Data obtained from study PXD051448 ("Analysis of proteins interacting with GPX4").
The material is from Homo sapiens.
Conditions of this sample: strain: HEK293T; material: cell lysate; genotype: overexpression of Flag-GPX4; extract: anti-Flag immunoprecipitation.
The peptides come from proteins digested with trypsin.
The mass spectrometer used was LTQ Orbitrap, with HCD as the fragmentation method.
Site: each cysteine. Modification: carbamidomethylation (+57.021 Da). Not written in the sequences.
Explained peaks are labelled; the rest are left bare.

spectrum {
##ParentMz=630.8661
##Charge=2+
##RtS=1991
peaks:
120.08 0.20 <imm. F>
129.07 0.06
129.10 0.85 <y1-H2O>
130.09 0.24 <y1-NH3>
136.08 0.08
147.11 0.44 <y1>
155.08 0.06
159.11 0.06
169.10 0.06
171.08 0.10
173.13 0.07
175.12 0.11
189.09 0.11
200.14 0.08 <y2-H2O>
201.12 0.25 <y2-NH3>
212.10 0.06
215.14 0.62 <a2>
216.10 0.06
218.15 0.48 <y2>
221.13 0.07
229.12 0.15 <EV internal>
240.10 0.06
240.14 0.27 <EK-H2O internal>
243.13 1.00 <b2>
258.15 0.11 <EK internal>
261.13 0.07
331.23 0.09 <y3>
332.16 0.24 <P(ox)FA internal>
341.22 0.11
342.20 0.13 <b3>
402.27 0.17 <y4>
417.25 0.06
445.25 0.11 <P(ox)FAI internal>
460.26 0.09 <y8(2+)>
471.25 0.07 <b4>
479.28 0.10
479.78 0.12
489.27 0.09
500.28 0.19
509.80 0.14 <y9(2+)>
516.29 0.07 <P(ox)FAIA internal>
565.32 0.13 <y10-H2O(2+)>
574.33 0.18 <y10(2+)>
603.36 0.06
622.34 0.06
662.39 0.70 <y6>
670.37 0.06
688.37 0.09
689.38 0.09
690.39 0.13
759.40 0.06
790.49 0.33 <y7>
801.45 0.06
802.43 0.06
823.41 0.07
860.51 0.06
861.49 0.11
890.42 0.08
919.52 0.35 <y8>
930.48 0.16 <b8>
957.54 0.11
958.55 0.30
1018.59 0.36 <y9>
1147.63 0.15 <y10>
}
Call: IEVEKP(ox)FAIAK
Match probability: 0.75
Next best: something else (prob. 0.25)
Precursor neutral mass: 1259.718 Da